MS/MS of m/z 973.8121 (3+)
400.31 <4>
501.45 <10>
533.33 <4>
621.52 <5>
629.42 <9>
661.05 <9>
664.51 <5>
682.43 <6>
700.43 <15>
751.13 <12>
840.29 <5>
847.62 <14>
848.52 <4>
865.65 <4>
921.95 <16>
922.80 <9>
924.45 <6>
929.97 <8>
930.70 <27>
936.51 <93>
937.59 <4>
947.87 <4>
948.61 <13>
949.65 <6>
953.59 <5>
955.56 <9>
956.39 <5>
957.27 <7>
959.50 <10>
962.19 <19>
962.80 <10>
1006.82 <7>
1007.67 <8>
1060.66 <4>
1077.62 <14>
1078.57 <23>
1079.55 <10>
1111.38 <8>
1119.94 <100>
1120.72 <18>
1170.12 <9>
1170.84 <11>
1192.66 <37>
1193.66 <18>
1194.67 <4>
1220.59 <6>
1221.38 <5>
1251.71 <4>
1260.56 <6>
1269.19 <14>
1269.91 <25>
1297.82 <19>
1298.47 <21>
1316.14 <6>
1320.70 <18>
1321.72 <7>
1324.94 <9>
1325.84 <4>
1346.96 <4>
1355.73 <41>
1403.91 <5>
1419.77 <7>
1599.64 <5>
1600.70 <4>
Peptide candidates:
1. IPDGPTTPEVAYQMVKDETFAQTQPR | high
Mods: none | Mass error: +0.8 ppm | Intensity explained: 63% | Backbone bonds with an ion: 21 of 25 | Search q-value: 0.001 | Order not fixed by the main ion series: P2-D3, P8-E9, Q13-M14, P25-R26
Peak annotations: 1119.94 -> y(19)^2+, 936.51 -> y(25)^3+, 1192.66 -> y(10), 1078.57 -> b(11), 1297.82 -> y(23)^2+, 1320.70 -> y(11), 1193.66 -> y(10) M+1, 921.95 -> b(17)^2+ or y(15)^2+, 700.43 -> y(6), 1269.19 -> y(22)^2+, 1077.62 -> y(9), 847.62 -> y(7), 948.61 -> y(8), 751.13 -> b(14)^2+, 1079.55 -> b(11) M+1, 501.45 -> y(4), 661.05 -> y(11)^2+, 1324.94 -> b(24)^2+, 1170.12 -> y(20)^2+, 629.42 -> y(5), 1007.67 -> b(10), 957.27 -> y(16)^2+, 1321.72 -> y(11) M+1, 1419.77 -> y(12), 1006.82 -> y(17)^2+, 1220.59 -> y(21)^2+, 949.65 -> y(8) M+1, 840.29 -> y(14)^2+, 1403.91 -> y(25)^2+, 848.52 -> y(7) M+1, 1251.71 -> b(23)-H2O^2+, 400.31 -> y(3)

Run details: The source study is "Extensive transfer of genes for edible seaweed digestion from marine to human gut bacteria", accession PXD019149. In terms of species, the sample is from Bacteroides thetaiotaomicron. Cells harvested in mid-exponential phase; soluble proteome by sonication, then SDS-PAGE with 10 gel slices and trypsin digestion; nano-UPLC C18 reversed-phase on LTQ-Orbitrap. Sample conditions: strain: 3731. Protein cleavage by trypsin. Note that the instrument was LTQ Orbitrap Classic. Fragment masses are of low resolution, good to about 0.5 m/z.